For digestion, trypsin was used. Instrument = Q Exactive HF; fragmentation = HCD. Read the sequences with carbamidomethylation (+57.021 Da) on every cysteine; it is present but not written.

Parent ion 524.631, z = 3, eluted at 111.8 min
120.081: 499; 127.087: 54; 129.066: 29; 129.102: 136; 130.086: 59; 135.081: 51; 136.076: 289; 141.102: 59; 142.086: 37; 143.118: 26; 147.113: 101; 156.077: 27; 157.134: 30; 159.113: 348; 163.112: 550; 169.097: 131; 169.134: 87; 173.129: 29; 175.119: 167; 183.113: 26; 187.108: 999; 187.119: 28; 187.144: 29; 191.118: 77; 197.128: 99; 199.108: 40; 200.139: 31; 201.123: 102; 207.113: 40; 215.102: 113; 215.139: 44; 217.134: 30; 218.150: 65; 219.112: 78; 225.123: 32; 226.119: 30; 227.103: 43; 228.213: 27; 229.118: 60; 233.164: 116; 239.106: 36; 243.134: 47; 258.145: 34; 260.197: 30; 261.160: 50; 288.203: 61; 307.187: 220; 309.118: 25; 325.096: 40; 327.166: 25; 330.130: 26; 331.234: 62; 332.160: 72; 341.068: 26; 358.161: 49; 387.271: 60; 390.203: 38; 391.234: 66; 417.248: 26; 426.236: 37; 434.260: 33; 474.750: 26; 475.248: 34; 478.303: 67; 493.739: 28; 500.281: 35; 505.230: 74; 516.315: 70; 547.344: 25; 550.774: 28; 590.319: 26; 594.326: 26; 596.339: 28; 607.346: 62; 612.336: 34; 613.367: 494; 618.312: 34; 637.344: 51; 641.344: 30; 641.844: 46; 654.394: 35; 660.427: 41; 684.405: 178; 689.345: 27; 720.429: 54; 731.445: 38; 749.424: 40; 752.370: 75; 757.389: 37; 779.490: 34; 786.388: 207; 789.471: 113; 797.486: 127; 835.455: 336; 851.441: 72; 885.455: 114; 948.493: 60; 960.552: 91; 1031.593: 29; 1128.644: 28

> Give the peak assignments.
175.119 (y1 +R), 288.203 (y2 +L), 387.271 (y3 +V), 516.315 (y4 +E), 613.367 (y5 +P), 307.187 (y5++), 684.405 (y6 +A), 797.486 (y7 +L), 960.552 (y8 +Y), 1031.593 (y9 +A), 1128.644 (y10 +P), 187.108 (b2 +SV), 612.336 (b7), 596.339 (y5-NH3), 169.097 (b2-H2O), 426.236 (b5-H2O), 594.326 (b7-H2O), 757.389 (b8-H2O), 159.113 (a2), 258.145 (internal VGT), 327.166 (internal GTPA), 332.160 (internal PAY), 136.076 (immonium Y)

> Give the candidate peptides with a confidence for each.
SVVGTPAYLAPEVLR (confidence 0.99)
Likely interfering peptide: DVDLEFLAK (2+, m/z 525.28): 147.113 (y1), 215.102 (b2), 218.150 (y2), 330.130 (b3), 331.234 (y3), 478.303 (y4), 607.346 (y5), 720.429 (y6), 835.455 (y7)